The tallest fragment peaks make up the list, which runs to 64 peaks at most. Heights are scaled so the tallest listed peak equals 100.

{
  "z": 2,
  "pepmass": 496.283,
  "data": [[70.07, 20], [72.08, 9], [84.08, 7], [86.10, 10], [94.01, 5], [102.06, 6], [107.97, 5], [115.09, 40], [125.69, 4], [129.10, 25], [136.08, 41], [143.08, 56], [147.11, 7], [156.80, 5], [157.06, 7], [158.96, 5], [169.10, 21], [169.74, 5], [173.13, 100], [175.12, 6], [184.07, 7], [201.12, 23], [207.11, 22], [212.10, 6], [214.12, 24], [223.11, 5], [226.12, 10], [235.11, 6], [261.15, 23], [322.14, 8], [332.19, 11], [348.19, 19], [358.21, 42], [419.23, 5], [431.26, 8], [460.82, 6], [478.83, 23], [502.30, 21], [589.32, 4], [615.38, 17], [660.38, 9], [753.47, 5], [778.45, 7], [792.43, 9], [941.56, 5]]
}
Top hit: AAAYLAVANK
Confidence: 0.99
Elemental formula: C45H74N12O13; Theoretical neutral mass: 990.5498 Da; Share of listed intensity explained: 48%; Order taken from the database: none
Fragment annotation:
- y1+, 147.11
- y2+, 261.15
- y3+, 332.19
- y4+, 431.26
- y5+, 502.30
- y6+, 615.38
- y7+, 778.45
- b2+, 143.08
- b3+, 214.12
- b7+, 660.38
- y1-H2O+, 129.10
- a2+, 115.09
- AYL internal, 348.19
- AAYL internal, 419.23
- immonium V, 72.08
- immonium K-NH3, 84.08
- immonium L/I, 86.10
- immonium Y, 136.08

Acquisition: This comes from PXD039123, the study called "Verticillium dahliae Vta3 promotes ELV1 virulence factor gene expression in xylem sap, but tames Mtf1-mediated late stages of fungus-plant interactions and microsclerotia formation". The sample was taken from Verticillium dahliae JR2. The sample: strain: JR2; material: mycelium; medium: potato dextrose medium; time: 5 days growth; extract: GFP-Trap pull-down eluate. The digestion used trypsin. MS/MS acquired on Q Exactive HF. Fragment m/z values are singly charged equivalents where a charge could be assigned, and as recorded otherwise.